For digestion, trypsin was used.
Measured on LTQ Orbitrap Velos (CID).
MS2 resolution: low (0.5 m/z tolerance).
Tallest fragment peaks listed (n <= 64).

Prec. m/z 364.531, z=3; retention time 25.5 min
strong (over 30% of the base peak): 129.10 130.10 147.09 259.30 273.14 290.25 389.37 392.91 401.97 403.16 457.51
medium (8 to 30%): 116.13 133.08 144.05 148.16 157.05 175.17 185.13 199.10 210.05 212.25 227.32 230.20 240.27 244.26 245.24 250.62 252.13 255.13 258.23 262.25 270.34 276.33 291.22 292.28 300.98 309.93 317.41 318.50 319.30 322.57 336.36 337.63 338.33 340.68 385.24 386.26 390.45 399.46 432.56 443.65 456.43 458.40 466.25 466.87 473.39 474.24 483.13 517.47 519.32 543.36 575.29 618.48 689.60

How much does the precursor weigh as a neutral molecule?
The value is 1090.571 Da, the product of (m/z − 1.00728) and 3.

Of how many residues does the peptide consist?
A total of 9 residues.

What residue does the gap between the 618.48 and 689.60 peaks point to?
Gap: 71.12 | Match: alanine (A) | Residue mass: 71.04

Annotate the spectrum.
y1 147.09, y2 276.33, y3 389.37, y4 517.47, y4++ 259.30, y5 618.48, y5++ 309.93, y6 689.60, y7++ 401.97, b2 290.25, b5 575.29, b8++ 473.39, y1-H2O 129.10, b3-H2O 385.24, a1 133.08, y3 isotope 390.45

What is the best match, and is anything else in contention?
C[Carbamidomethyl]ELATKLEK
Reliability: 99%

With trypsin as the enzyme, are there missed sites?
Yes; the enzyme missed 1, after K6.

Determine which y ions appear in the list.
y1, y2, y3, y4, y5, y6 and y7.

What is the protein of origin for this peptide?
Sperm acrosome associated 5 (SPACA5, D5K891), residues 27 to 35 (other genes whose proteins hold it: 1).